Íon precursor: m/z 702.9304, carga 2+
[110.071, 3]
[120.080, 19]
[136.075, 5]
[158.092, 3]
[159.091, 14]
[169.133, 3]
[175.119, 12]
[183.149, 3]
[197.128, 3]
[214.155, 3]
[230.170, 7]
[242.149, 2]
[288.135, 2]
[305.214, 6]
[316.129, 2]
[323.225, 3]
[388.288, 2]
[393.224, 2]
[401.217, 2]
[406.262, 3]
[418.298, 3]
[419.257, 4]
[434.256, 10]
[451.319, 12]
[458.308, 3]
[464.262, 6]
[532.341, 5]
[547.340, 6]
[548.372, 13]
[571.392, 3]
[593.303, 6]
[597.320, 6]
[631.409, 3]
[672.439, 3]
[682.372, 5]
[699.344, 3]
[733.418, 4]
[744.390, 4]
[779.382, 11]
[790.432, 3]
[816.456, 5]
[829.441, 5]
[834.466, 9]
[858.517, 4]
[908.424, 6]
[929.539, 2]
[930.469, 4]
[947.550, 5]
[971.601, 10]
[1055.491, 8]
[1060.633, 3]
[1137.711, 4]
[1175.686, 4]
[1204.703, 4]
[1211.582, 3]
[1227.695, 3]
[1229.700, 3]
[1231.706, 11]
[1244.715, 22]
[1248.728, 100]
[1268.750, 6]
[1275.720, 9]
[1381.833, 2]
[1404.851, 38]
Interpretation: [TMTpro]-ELWTILLGR
Match probability: 0.99
Other contenders: none close
Modifications: a TMTpro tag on the N-terminus; Formula: C60[13C]7H110N14[15N]2O16; Calculated mass: 1403.8461 Da; Matched intensity: 30%; Protein's organism: Mus musculus; Precursor neutral mass: 1403.846 Da
What each peak is: y(1)-NH3 (158.092), W immonium (159.091), y(1) (175.119), cleaved tag (305.214), internal LWT (401.217), a(1) (406.262), b(1) (434.256), y(4) (458.308), b(2) (547.340), y(5) (571.392), y(6) (672.439), b(3) (733.418), b(4)-H2O (816.456), b(4) (834.466), y(7) (858.517), b(5)-H2O (929.539), b(5) (947.550), y(8) (971.601), b(6) (1060.633), prec (1404.851)

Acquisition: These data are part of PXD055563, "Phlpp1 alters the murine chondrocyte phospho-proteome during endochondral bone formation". The sample was sourced from Mus musculus. Conditions of this sample: material: chondrocytes; extract: total protein (unenriched); fraction: 01. Cleavage enzyme: trypsin. The experiment used Orbitrap Fusion Lumos as its mass spectrometer.